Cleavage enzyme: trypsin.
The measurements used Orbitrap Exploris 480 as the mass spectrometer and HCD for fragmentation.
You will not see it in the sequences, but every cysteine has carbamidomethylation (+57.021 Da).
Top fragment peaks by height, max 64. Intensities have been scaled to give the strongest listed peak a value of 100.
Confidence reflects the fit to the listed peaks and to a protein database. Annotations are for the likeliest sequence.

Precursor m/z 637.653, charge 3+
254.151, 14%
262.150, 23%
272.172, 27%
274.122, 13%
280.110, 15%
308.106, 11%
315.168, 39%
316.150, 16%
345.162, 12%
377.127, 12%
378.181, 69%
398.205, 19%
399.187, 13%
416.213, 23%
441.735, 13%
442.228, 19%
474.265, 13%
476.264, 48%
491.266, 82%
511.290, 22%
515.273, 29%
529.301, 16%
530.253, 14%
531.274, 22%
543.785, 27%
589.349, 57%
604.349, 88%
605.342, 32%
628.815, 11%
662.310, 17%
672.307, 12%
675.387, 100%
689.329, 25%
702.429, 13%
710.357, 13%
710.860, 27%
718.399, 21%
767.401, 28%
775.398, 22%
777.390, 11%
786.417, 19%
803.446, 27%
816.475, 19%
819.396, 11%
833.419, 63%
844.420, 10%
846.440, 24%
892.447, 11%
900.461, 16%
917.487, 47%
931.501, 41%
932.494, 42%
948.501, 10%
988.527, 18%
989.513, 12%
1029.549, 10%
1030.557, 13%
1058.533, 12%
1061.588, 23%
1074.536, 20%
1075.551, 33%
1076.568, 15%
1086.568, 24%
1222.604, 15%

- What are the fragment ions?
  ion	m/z
y3	378.18
y4	491.27
y5	604.35
y6	675.39
y7	803.45
y8	917.49
y9	988.53
y10	1075.55
b3	315.17
b4	416.21
b5	529.30
b6	689.33
y7-NH3	786.42
y8-NH3	900.46
y10-NH3	1058.53
b4-H2O	398.21
b4-NH3	399.19
b5-H2O	511.29
b6-NH3	672.31
LC internal	274.12
CF-CO internal	280.11
CF internal	308.11
LCA internal	345.16

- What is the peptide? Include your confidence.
  - TNVTLCFSANQALLCAK 0.99

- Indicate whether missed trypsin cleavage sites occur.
  Missed cleavages: none.

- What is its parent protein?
  Probable transaldolase (tal, Q1CZW4), residues 104 to 120.